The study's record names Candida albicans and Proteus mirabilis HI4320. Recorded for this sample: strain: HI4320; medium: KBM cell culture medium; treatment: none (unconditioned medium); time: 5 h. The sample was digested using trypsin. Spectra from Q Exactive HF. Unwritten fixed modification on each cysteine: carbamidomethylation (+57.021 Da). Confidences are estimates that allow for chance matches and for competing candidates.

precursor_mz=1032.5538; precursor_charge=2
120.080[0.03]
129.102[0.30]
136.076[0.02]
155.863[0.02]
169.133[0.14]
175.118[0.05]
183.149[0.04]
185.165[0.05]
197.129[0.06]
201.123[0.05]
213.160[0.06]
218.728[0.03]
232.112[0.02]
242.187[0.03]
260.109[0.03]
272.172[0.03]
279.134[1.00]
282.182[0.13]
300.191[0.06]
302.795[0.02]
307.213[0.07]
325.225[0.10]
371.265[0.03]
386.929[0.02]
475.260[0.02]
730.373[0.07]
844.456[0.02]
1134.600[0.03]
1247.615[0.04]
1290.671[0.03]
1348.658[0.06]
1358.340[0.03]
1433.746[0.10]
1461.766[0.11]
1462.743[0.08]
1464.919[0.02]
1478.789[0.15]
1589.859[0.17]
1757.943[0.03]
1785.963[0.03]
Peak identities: 136.08: immonium Y | 169.13: int(PV-CO) | 197.13: int(PV) | 201.12: b2 | 242.19: int(LK) | 279.13: y2 | 282.18: b3-H2O | 300.19: b3 | 325.23: int(KPV) | 475.26: y4 | 1247.62: b11 | 1348.66: b12 | 1461.77: b13 | 1589.86: b14 | 1785.96: b16
Suggested sequence: ISVVGVYRDEETLKPVPY
Estimated confidence: fairly confident, 90%
Modifications: none; Monoisotopic mass: 2063.0939 Da; Precursor mass error: -0.4 ppm; From protein: Uracil phosphoribosyltransferase (upp, B4EY88); Residues: 96-113; Organism: Proteus mirabilis; Order not fixed by the main ion series: I1-S2, V4-E11, P15-V16, P17-Y18